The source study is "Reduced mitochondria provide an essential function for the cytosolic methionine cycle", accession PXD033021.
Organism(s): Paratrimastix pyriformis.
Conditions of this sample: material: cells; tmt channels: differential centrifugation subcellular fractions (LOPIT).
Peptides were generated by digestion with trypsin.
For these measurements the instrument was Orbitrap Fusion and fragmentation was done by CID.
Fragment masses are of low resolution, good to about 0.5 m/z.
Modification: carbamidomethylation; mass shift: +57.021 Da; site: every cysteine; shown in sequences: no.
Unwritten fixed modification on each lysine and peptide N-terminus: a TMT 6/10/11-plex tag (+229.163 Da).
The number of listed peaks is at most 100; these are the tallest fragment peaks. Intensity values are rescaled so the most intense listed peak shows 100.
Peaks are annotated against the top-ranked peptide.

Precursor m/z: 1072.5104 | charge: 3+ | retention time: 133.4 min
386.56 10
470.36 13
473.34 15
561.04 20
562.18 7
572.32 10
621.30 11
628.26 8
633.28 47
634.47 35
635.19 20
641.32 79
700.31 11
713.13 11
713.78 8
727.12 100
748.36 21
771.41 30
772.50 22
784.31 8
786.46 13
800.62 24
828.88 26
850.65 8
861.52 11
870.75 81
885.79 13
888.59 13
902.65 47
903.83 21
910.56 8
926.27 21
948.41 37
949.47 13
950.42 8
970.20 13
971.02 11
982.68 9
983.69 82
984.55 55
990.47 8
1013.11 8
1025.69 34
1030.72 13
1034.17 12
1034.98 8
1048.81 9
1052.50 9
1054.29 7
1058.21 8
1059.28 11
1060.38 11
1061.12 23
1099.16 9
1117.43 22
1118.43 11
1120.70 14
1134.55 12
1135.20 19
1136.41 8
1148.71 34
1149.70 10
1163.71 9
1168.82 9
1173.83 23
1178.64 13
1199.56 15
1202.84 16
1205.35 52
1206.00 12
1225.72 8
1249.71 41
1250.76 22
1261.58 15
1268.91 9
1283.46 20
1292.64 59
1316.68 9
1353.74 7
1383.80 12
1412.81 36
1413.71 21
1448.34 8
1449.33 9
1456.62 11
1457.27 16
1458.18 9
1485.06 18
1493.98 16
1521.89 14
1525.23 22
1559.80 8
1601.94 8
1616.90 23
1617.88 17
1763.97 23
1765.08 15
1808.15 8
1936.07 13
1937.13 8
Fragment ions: 633.28: y5; 748.36: y6; 861.52: y7; 948.41: y8; 1148.71: y10; 1249.71: y11; 1412.81: y12; 1559.80: y13; 1616.90: y14; 1763.97: y15; 1936.07: y17; 1048.81: y18²⁺; 1117.43: y19²⁺; 1173.83: y20²⁺; 473.34: b2; 572.32: b3; 870.75: b6; 983.69: b7; 1120.70: b8; 561.04: b8²⁺; 641.32: b9²⁺; 727.12: b11²⁺; 902.65: b14²⁺; 1134.55: b18²⁺; 1025.69: b16-H2O²⁺; 1061.12: b17-H2O²⁺; 1225.72: b20-H2O²⁺; 1283.46: b21-H2O²⁺; 771.41: b5 or y13-H2O²⁺; 800.62: b12²⁺ or y14-NH3²⁺; 949.47: y8 iso1; 984.55: b7 iso1; 1149.70: y10 iso1; 1250.76: y11 iso1; 1413.71: y12 iso1; 1617.88: y14 iso1; 1765.08: y15 iso1; 1937.13: y17 iso1
Peptide matches:
1) ENVQAVLHCGDFGFYTAESLDSIEER	0.99
Molecular formula: C137[13C]4H212N35[15N]O48S
Intensity explained: 57%
Bonds covered: 16 of 25
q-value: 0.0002
Protein match: Metallophosphatase family protein (PAPYR_1845, A0ABQ8URE5)
Species: Paratrimastix pyriformis
Precursor neutral mass: 3214.509 Da
Residues the ladder does not order: E1-N2, Q4-V6, G10-D11, A17-E18, S22-R26